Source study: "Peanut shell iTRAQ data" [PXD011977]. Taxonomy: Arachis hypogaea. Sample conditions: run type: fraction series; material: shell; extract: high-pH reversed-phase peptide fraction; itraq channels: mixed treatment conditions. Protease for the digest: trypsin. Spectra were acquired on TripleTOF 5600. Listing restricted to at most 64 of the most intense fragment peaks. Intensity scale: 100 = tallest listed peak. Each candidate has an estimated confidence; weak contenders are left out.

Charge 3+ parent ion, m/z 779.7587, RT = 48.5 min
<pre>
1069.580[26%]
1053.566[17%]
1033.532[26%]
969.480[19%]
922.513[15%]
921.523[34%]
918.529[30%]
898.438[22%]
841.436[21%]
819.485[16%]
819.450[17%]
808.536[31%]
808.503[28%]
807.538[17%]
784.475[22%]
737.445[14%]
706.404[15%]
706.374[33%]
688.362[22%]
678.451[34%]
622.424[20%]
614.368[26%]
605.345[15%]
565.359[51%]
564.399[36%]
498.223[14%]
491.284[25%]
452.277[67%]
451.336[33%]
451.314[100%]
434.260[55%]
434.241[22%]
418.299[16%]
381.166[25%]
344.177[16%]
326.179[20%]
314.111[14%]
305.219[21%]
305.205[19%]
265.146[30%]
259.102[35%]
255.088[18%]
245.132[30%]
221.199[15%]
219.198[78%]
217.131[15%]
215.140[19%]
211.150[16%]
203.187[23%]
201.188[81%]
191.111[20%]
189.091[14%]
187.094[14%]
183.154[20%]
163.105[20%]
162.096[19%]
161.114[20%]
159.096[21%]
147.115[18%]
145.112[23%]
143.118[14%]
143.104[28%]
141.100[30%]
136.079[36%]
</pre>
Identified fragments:
y1 +K[iTRAQ8plex] 451.314
y2 +I 564.399
y4 +PF 808.536
b1 +[iTRAQ8plex]-W 491.284
b2 +N 605.345
b3 +T 706.374
b4 +I 819.450
b5 +V 918.529
b3-H2O 688.362
ID: [iTRAQ8plex]-WNTIVDPLNGDPFIK[iTRAQ8plex] - 0.98
Modified residues: an iTRAQ 8-plex tag on the N-terminus and an iTRAQ 8-plex tag on K15
Molecular formula: C95[13C]14H169N25[15N]2O29
Calculated monoisotopic mass: 2336.2990 Da
Matched intensity: 18%
Bonds covered: 8 of 14
Precursor neutral mass: 2336.254 Da
Residues whose order the peaks leave open: D6-D11, P12-F13